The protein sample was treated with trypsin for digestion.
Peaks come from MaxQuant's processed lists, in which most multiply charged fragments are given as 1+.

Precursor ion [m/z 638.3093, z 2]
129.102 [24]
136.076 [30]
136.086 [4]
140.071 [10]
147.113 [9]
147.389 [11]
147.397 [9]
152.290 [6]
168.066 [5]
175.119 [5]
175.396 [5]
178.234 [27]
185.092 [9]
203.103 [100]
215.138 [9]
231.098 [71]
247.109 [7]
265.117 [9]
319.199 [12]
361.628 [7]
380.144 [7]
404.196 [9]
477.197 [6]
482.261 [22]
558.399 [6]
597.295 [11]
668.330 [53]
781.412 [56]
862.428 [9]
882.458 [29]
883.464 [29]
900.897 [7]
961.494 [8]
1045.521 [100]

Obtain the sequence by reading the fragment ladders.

Taking the precursor at m/z 638.3093 with its charge of 2+, we get a neutral mass of 1274.604 Da.

Starting from water plus a proton (19.018), the y series reads from the C-terminus:
y1 147.113: +128.095 = K
y3 319.199: +172.086 = possibly A + T
y4 482.261: +163.062 = Y
y5 597.295: +115.034 = D
y6 668.330: +71.035 = A
y7 781.412: +113.082 = L/I
y8 882.458: +101.046 = T
y9 1045.521: +163.063 = Y
MH+ exceeds the last y ion by 230.09, corresponding to possibly E + T, or M + V

From these steps alone: <230.09>YTLADY<172.086>K. I and L are not distinguished.

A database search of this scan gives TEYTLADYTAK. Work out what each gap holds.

230.09 = TE (calculated 230.090)
172.086 = TA (calculated 172.085)
The peptide's calculated mass is 1274.603 Da.

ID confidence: high, 99%
Peaks accounted for: 129.102 y1-H2O, 136.076 imm(Y), 147.113 y1, 203.103 a2, 215.138 internal-TL, 231.098 b2, 247.109 internal-YT-H2O, 265.117 internal-YT, 319.199 y3, 380.144 internal-DYT, 477.197 b4-H2O, 482.261 y4, 597.295 y5, 668.330 y6, 781.412 y7, 882.458 y8, 883.464 y8 M+1, 1045.521 y9